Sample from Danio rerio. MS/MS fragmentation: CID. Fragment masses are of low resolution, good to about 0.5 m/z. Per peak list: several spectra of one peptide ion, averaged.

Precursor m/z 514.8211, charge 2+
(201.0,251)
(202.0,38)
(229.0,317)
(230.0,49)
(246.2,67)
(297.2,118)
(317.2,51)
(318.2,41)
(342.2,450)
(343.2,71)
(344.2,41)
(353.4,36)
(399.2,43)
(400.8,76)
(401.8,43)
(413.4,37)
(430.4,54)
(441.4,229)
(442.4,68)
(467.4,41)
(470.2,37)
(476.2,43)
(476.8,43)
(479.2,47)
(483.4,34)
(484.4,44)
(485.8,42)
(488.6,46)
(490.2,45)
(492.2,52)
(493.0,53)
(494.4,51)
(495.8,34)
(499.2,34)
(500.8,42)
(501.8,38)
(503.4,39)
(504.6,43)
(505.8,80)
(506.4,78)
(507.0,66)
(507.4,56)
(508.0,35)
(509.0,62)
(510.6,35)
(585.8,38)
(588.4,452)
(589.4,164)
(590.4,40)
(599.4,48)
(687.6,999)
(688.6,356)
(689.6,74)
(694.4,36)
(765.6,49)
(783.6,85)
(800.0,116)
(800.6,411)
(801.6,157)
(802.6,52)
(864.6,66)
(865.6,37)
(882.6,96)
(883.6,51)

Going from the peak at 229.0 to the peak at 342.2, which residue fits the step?
The gap amounts to 113.2; the matching residue is leucine or isoleucine (L/I) at residue mass 113.1.

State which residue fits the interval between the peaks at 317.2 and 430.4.
Subtraction gives 113.2, which matches the residue mass of leucine or isoleucine (L/I) (113.1).

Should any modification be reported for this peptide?
Negative.

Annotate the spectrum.
687.6  y7
588.4  y6
342.2  b3
800.6  y8
688.6  y7+i
229.0  b2
201.0  a2
441.4  b4
589.4  y6+i
801.6  y8+i
882.6  b9
783.6  b8
505.8  precursor-H2O(2+)
442.4  b4+i
246.2  y2
864.6  b9-H2O
430.4  y4
883.6  b9+i
317.2  y3
494.4  b5-H2O
765.6  b8-H2O
599.4  b6
865.6  b9-H2O+i
694.4  b7-H2O

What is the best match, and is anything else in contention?
DLIVASIAVK
Confidence in the match: 99%
Not ruled out: none

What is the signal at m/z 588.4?
The ion y6 gives the peak at m/z 588.4; it corresponds to the last 6 residues (ASIAVK), charge 1+.